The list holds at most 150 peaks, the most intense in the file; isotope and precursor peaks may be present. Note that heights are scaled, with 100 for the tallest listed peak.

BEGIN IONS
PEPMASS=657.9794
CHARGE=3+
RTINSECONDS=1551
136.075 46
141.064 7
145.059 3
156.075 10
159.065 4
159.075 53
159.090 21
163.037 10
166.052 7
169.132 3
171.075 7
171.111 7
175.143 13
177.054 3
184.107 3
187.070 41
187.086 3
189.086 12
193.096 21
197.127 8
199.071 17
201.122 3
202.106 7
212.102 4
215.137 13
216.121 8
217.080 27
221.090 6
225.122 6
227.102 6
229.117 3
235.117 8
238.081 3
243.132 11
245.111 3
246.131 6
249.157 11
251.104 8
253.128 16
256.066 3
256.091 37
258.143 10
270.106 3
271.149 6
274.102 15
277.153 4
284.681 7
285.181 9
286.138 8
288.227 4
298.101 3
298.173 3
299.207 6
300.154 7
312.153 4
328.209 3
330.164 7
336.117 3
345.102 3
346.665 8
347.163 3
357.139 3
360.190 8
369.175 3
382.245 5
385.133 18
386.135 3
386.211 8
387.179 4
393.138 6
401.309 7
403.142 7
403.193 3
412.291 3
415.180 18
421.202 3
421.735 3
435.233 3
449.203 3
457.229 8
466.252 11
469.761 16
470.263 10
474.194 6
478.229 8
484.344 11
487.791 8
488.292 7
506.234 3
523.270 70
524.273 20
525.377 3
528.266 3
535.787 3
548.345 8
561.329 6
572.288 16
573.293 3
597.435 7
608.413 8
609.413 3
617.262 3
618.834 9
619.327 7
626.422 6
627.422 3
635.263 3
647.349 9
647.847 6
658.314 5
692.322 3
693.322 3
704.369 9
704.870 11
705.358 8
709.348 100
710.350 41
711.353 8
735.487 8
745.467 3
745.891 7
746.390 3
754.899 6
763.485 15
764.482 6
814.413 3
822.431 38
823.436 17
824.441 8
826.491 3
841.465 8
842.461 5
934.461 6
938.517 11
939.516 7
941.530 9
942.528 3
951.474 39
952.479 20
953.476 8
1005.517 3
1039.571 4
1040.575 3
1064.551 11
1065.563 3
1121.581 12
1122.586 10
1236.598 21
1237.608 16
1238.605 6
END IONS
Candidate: DASELGYDGIEIWGGRPH (confidence 99%)
Formula: C87H126N24O29
Share of listed intensity explained: 63%
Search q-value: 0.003
Observed mass: 1970.916 Da
Specificity: one end was not made by the enzyme
Residues whose order the peaks leave open: D1-A2, L5-Y7, G15-R16
Fragment matches: 136.075 Imm-Y, 156.075 y1, 159.075 a2, 159.090 Imm-W, 171.111 int(LG), 187.070 b2, 189.086 int(SE-CO), 193.096 int(GY-CO), 199.071 int(SE-H2O), 215.137 int(EL-CO), 217.080 int(SE), 221.090 int(GY), 225.122 int(EL-H2O), 235.117 y2-H2O, 243.132 int(EL), 253.128 y2, 256.091 b3-H2O, 271.149 int(GGR), 274.102 b3, 286.138 int(DGI), 300.154 int(ELG), 312.153 int(SEL-H2O), 330.164 int(SEL), 336.117 int(GYD), 346.665 y6-NH3^2+, 347.163 y6-NH3^2+ M+1, 385.133 b4-H2O, 386.135 b4-H2O M+1, 393.138 int(GYDG), 403.142 b4, 415.180 int(DGIE), 449.203 int(LGYD), 457.229 int(WGGR), 466.252 y4, 523.270 y5, 524.273 y5 M+1, 692.322 y6-NH3, 693.322 y6-NH3 M+1, 709.348 y6, 710.350 y6 M+1, 711.353 y6 M+2, 822.431 y7, 823.436 y7 M+1, 824.441 y7 M+2, 951.474 y8, 952.479 y8 M+1, 953.476 y8 M+2, 1064.551 y9, 1065.563 y9 M+1, 1121.581 y10, 1122.586 y10 M+1, 1236.598 y11, 1237.608 y11 M+1, 1238.605 y11 M+2

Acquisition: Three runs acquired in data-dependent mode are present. The digestion used trypsin. Fragmentation: HCD.